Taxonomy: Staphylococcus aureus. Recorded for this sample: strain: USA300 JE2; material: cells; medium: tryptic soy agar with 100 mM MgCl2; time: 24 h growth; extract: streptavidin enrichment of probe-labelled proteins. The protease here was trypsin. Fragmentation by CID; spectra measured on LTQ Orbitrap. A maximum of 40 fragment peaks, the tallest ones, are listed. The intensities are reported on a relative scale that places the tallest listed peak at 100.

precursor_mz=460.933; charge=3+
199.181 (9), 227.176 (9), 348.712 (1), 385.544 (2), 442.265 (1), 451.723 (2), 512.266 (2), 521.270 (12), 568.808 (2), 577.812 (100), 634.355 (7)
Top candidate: LLIESEHLTVAR
Confidence: probable, 90%
Formula: C61H105N17O19 | Calculated monoisotopic mass: 1379.7773 Da | Share of listed intensity explained: 98% | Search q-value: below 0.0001 | Source protein: Uncharacterized peptidase SAV1708 (SAV1708, Q99TF5) | Residues: 93-104 | Species: Staphylococcus aureus
Fragment assignments:
| m/z | ion |
|---|---|
| 199.181 | a2 |
| 227.176 | b2 |
| 348.712 | y6++ |
| 385.544 | y10+++ |
| 512.266 | y9-H2O++ |
| 521.270 | y9++ |
| 568.808 | y10-H2O++ |
| 577.812 | y10++ |
| 634.355 | y11++ |